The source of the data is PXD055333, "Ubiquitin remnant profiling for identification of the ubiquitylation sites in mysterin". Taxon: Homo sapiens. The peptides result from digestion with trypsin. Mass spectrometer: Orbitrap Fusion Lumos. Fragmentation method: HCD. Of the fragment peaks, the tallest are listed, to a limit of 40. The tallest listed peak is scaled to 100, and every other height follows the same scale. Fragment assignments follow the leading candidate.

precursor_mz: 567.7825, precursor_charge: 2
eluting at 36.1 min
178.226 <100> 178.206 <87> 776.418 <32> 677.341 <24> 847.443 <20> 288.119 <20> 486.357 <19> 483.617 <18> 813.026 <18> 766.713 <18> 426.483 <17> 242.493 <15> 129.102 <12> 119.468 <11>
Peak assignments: {"b(3)": 288.12, "y(4)": 677.34, "y(5)": 776.42, "y(6)": 847.44}
Possible sequences:
1. TDAAVEMK(gg)R: 0.90
Elemental formula: C45H79N15O17S; Matched intensity: 24%